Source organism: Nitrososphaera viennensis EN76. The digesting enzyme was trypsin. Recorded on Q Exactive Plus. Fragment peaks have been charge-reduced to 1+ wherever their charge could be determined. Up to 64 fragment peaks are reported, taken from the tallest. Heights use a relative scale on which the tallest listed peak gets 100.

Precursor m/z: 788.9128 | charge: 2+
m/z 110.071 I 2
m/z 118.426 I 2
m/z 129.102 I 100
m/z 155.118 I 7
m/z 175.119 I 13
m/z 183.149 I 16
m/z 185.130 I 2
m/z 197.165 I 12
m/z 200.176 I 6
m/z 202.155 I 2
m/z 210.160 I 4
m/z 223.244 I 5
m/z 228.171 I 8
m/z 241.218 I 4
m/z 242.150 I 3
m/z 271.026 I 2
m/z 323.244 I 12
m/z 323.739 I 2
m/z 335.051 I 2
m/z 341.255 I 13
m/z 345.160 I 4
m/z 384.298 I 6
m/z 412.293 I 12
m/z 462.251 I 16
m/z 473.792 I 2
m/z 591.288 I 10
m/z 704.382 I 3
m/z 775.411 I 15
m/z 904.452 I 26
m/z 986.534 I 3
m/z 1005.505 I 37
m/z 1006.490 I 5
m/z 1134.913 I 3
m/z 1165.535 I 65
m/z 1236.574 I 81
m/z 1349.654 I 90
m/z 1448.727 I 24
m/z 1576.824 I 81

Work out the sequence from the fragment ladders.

The precursor is at m/z 788.9128, its charge is 2+, and its neutral mass is 1575.811 Da.

y series, read from the C-terminus, starting from water plus a proton (19.018):
y1 175.119: +156.101 = R
y(n) 462.251: +287.132 = a mass that would fit M + R, or T + W
y(n) 591.288: +129.037 = E
y(n) 704.382: +113.094 = L/I
y(n) 775.411: +71.029 = A
y(n) 904.452: +129.041 = E
y(n) 1005.505: +101.053 = T
y(n) 1165.535: +160.030 = C(+57.02)
y(n) 1236.574: +71.039 = A
y(n) 1349.654: +113.080 = L/I
y(n) 1448.727: +99.073 = V
Remaining mass between the last y ion and MH+: 128.09 = K

b ladder, starting at 1.007 for a proton, read from the N-terminus:
b2 228.171: +227.164 = a mass that would fit K + V
b3 341.255: +113.084 = L/I
b4 412.293: +71.038 = A
b(n) 986.534: +574.241 = a gap that this step does not resolve

Together the steps give KVLAC(+57.02)TEALE<287.132>R, with each open stretch written as its mass. I and L are not distinguished.

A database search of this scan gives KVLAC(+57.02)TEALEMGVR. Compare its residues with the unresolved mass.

287.132 = MGV (calculated 287.130)
Whole peptide: calculated 1575.811 Da, measured 1575.811.

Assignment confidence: 99%
Assignments: 175.119 = y1, 185.130 = internal-LA, 200.176 = a2, 210.160 = b2-H2O, 228.171 = b2, 323.244 = b3-H2O, 341.255 = b3, 345.160 = internal-LAC(+57.02), 384.298 = a4, 412.293 = b4, 462.251 = y4, 591.288 = y5, 704.382 = y6, 775.411 = y7, 904.452 = y8, 986.534 = b9, 1005.505 = y9, 1165.535 = y10, 1236.574 = y11, 1349.654 = y12, 1448.727 = y13, 1576.824 = parent